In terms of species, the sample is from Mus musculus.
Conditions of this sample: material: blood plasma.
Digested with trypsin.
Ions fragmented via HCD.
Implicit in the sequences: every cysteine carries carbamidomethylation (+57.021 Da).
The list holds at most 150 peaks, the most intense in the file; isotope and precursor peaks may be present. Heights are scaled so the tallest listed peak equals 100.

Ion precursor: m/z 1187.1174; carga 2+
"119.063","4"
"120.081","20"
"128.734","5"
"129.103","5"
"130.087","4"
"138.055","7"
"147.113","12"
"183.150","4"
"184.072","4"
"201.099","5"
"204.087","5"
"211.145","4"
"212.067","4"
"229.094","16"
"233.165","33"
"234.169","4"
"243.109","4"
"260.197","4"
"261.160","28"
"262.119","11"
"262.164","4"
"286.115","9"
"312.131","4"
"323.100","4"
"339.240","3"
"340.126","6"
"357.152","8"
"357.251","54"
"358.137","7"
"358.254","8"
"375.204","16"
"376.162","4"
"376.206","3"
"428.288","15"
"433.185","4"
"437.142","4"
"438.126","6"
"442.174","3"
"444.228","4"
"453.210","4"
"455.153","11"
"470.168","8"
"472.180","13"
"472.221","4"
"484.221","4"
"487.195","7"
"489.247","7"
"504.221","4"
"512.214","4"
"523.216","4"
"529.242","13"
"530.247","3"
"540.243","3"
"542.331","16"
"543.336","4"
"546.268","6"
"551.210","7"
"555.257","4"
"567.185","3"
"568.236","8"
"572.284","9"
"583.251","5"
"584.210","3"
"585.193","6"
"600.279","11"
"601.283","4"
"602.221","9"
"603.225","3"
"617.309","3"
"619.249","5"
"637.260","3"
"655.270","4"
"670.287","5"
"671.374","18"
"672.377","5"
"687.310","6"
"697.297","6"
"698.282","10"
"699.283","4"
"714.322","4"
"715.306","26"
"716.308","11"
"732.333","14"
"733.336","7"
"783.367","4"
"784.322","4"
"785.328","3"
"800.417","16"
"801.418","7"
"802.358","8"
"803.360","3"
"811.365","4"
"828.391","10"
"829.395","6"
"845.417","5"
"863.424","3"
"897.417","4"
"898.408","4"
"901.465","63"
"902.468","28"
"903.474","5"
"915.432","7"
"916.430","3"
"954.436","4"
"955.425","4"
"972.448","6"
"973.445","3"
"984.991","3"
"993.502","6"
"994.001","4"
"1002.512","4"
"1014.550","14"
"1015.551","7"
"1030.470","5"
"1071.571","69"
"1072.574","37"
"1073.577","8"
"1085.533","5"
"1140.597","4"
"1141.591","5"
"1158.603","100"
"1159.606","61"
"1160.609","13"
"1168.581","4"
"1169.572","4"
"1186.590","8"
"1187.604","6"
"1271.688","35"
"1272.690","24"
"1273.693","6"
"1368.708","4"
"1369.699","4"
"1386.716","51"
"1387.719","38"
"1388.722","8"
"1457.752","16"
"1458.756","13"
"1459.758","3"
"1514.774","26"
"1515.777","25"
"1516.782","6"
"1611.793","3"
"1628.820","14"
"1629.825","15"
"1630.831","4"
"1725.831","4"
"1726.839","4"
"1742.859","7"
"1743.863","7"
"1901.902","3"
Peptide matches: {"ITRIFNNGADLSGITEENAPLK": 0.90}
Modifications: none | Molecular formula: C103H169N29O35 | Monoisotopic mass: 2372.2336 Da | Error: -5.6 ppm | Matched intensity: 71% | Neutral mass: 2372.220 Da
Peak identities: [(1158.603, "y11"), (1071.571, "y10"), (901.465, "y8"), (1159.606, "y11 isotope"), (357.251, "y3"), (1386.716, "y13"), (1387.719, "y13 isotope"), (1072.574, "y10 isotope"), (1271.688, "y12"), (233.165, "int(IF-CO)"), (902.468, "y8 isotope"), (261.160, "int(IF)"), (1514.774, "y15"), (1515.777, "y15 isotope"), (1272.690, "y12 isotope"), (120.081, "imm F"), (671.374, "y6"), (375.204, "int(IFN)"), (800.417, "y7"), (542.331, "y5"), (1457.752, "y14"), (229.094, "int(NN)"), (428.288, "y4"), (1629.825, "y16 isotope"), (1628.820, "y16"), (1014.550, "y9"), (1458.756, "y14 isotope"), (1160.609, "y11 2nd isotope"), (147.113, "y1"), (262.119, "int(FN)"), (286.115, "int(NNG)"), (358.254, "y3 isotope"), (1388.722, "y13 2nd isotope"), (357.152, "int(NNGA)"), (1073.577, "y10 2nd isotope"), (801.418, "y7 isotope"), (1742.859, "y17"), (489.247, "int(IFNN)"), (1743.863, "y17 isotope"), (1015.551, "y9 isotope"), (358.137, "int(NGAD)"), (1273.693, "y12 2nd isotope"), (993.502, "y19-NH3++"), (1516.782, "y15 2nd isotope"), (672.377, "y6 isotope"), (201.099, "int(NN-CO)"), (1085.533, "b10-NH3"), (129.103, "y1-H2O"), (903.474, "y8 2nd isotope"), (1141.591, "y11-H2O isotope"), (1140.597, "y11-H2O"), (183.150, "int(PL-CO)"), (994.001, "y19-NH3++ isotope"), (1630.831, "y16 2nd isotope"), (211.145, "int(PL)"), (130.087, "y1-NH3"), (1369.699, "y13-NH3"), (376.162, "int(FNN)"), (1725.831, "y17-NH3"), (262.164, "int(IF) isotope"), (433.185, "int(FNNG)"), (1368.708, "y13-H2O"), (543.336, "y5 isotope"), (260.197, "y2"), (234.169, "int(IF-CO) isotope"), (243.109, "int(NGA)"), (1726.839, "y17-NH3 isotope"), (376.206, "int(IFN) isotope"), (1459.758, "y14 2nd isotope"), (339.240, "y3-H2O"), (1611.793, "y16-NH3"), (863.424, "y17-NH3++")]